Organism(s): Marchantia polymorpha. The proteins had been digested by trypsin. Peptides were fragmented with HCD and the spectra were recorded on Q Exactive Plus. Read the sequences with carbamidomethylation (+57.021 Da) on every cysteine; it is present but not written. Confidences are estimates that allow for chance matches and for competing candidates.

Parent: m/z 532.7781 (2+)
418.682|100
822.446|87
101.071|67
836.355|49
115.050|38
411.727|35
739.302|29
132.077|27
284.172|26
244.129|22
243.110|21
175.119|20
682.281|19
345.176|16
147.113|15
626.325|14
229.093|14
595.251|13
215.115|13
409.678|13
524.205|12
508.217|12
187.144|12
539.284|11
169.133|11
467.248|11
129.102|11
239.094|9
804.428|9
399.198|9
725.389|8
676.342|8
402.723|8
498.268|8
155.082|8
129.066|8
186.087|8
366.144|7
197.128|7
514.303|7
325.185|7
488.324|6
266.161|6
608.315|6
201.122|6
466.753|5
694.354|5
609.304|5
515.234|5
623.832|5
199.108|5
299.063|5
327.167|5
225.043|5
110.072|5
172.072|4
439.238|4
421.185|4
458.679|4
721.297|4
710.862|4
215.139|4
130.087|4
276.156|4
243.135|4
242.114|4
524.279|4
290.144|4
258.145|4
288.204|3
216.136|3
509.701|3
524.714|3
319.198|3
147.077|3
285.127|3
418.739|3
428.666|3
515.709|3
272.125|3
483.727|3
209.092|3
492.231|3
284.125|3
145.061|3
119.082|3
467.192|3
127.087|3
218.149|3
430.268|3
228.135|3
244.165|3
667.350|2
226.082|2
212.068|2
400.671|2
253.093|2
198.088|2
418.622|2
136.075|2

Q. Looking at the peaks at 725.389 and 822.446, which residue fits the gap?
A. The observed gap, 97.057, agrees with the residue mass of proline (P), 97.053.

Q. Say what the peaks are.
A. [(101.071, "imm Q"), (110.072, "imm H"), (115.050, "b2"), (129.102, "y1-H2O"), (130.087, "y1-NH3"), (147.113, "y1"), (215.115, "a3"), (226.082, "b3-NH3"), (243.110, "b3"), (266.161, "y2-H2O"), (284.172, "y2"), (325.185, "int. QPV"), (399.198, "y3"), (402.723, "y7-H2O^2"), (411.727, "y7^2"), (466.753, "y8-H2O^2"), (467.248, "y8-NH3^2"), (498.268, "y4"), (539.284, "int. PVQVD"), (608.315, "y5-H2O"), (609.304, "y5-NH3"), (626.325, "y5"), (676.342, "int. PVQVDH"), (725.389, "y6"), (804.428, "y7-H2O"), (822.446, "y7")]

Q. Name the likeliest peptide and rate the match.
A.
- GGQPVQVDHK: firm
Likely also present: GGNPGSSSMDR/2 at m/z 532.73, with y1 175.119, b3 229.093, y2 290.144, y3 421.185, y4 508.217, y5 595.251, y6 682.281, y7 739.302, y8 836.355